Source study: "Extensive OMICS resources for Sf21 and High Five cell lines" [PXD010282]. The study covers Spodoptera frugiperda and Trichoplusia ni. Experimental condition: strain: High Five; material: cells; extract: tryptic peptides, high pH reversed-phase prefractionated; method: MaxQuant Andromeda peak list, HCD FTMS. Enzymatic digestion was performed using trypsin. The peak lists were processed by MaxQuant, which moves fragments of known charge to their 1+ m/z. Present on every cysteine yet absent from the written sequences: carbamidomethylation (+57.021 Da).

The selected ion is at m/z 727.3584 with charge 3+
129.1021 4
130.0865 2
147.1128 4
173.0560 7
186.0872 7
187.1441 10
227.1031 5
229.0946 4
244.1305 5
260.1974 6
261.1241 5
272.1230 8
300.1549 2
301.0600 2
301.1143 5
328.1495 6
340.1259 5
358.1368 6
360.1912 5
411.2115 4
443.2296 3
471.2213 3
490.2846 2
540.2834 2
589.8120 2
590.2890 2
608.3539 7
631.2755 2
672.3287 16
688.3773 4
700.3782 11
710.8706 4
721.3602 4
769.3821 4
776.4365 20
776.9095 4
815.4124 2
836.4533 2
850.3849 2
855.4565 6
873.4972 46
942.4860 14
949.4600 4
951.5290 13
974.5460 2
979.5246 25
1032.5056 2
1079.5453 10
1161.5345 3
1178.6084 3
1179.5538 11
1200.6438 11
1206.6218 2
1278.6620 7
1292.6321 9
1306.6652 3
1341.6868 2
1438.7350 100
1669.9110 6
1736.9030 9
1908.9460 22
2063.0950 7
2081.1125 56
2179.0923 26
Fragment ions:
129.10	y_1-H2O
130.09	y_1-NH3
147.11	y_1
173.06	b_2
244.13	a_3
260.20	y_2
272.12	b_3
301.11	internal-DGQ
358.14	internal-GDGQ
360.19	internal-PYV
490.28	y_4
540.28	y_9²⁺
589.81	y_10²⁺
700.38	y_6-H2O
710.87	y_12-H2O²⁺
721.36	parent-H2O³⁺
855.46	y_7
942.49	y_8
1079.55	y_9
1178.61	y_10
1341.69	y_11
1438.74	y_12
1736.90	y_15
1908.95	y_17
Potential peptides: {"DGVGDGQIPYVHSHEVTEIK": 0.99}
Elemental formula: C95H146N26O33
Calculated monoisotopic mass: 2179.0546 Da
Share of listed intensity explained: 40%
Bonds covered: 12 of 19
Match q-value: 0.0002
Protein: Piwi-like protein Siwi (LOC113497222, A0A7E5VWI4)
Observed mass: 2179.053 Da
Residues the ladder does not order: D1-G2, G4-D5, G6-I8, H14-V16, T17-E18